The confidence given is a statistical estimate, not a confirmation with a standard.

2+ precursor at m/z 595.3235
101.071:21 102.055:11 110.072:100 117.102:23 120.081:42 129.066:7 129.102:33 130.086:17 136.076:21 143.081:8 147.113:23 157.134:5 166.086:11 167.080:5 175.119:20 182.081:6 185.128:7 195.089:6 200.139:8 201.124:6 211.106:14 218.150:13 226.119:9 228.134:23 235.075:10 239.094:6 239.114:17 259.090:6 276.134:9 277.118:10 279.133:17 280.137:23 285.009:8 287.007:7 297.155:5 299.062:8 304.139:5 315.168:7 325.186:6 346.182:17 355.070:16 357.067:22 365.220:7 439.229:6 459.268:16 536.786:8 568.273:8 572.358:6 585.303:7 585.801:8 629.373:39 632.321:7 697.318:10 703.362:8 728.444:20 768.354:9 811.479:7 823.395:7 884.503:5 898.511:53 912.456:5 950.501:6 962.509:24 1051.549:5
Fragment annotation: immonium Q = 101.07; y1 = 175.12; a2 = 200.14; b2-NH3 = 211.11; b2 = 228.13; b3-H2O = 297.16; b3 = 315.17; y3 = 346.18; y4 = 459.27; y10-H2O²⁺ = 536.79; y6 = 629.37; y7 = 728.44; y8-CH4SO = 811.48; y9-CH4SO = 898.51; y9 = 962.51
Top candidate: VQSM(+15.99)VGIIGNR
Confidence: 99%
Chemical formula: C49H88N16O16S
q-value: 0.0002
Protein: Eukaryotic translation initiation factor 4G1, isoform B (eIF4G1, A8DZ29)
Location: 919-929
Taxon: Drosophila melanogaster
Precursor neutral mass: 1188.632 Da

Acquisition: The biological source of the sample is Drosophila melanogaster. Cleavage enzyme: trypsin. The measurements used Q Exactive as the mass spectrometer and HCD for fragmentation.